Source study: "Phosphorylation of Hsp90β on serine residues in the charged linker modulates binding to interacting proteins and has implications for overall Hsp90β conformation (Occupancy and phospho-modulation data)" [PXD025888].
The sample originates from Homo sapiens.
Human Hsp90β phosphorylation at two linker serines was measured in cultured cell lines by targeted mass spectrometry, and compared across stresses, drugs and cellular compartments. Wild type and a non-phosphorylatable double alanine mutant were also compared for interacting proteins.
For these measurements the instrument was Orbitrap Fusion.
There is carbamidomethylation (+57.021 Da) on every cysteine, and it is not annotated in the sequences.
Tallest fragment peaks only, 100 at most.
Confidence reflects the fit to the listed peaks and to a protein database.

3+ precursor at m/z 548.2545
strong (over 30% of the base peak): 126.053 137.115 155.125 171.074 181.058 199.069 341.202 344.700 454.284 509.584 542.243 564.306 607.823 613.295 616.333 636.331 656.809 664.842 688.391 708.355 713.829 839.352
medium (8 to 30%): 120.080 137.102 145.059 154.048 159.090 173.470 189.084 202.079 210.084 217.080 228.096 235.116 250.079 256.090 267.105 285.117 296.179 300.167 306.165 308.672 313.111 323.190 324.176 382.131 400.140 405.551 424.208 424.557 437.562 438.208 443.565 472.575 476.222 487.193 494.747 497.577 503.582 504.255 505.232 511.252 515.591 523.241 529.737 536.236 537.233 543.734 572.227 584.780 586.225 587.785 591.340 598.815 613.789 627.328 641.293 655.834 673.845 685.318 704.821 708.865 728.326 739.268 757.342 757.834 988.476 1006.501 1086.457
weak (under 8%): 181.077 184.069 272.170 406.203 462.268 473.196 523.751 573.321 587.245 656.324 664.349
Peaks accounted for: 155.125 -> y_1 +K[+8.0142], 341.202 -> y_2 +W, 454.284 -> y_3 +L, 591.340 -> y_4 +H, 688.391 -> y_5 +P, 344.700 -> y_5(2+), 511.252 -> y_7(2+) +R[+10.0083]S[+79.9663], 584.780 -> y_8(2+) +F, 613.295 -> y_9(2+) +G, 656.809 -> y_10(2+) +S, 685.318 -> y_11(2+) +G, 713.829 -> y_12(2+) +G, 476.222 -> y_12(3+), 757.342 -> y_13(2+) +S, 505.232 -> y_13(3+), 217.080 -> b_2 +ES, 137.115 -> y_1-18, 323.190 -> y_2-18, 324.176 -> y_2-17, 462.268 -> y_7-98(2+), 564.306 -> y_9-98(2+), 607.823 -> y_10-98(2+), 636.331 -> y_11-98(2+), 664.842 -> y_12-98(2+), 704.821 -> y_12-18(2+), 708.355 -> y_13-98(2+), 199.069 -> b_2-18, 256.090 -> b_3-18, 313.111 -> b_4-18, 400.140 -> b_5-18, 586.225 -> b_11-18(2+), 189.084 -> a_2, 515.591 -> precursor-98(3+), 542.243 -> precursor-18(3+), 145.059 -> int. SG, 184.069 -> int. SGG-18, 202.079 -> int. SGG, 235.116 -> int. PH, 272.170 -> int. LW-28, 300.167 -> int. LW, 120.080 -> immonium F, 159.090 -> immonium W, 613.789 -> y_9(2+)+i, 708.865 -> y_13-98(2+)+i, 757.834 -> y_13(2+)+i
Best candidate: ESGGSGFR[+10.0083]S[+79.9663]PHLWK[+8.0142] 99%
PTMs: a heavy SILAC label on R8, phosphorylation on S9 and a heavy SILAC label on K14 | Molecular formula: C57[13C]12H102N15[15N]6O23P | Monoisotopic mass: 1641.7420 Da | Error: -0.2 ppm | Share of listed intensity explained: 54% | Bond coverage: 12 of 13 | Source protein: Tyrosine-protein kinase ABL1 (ABL1, P00519) | Protein's organism: Homo sapiens | Measured neutral mass: 1641.742 Da | Residues the ladder does not order: R8-S9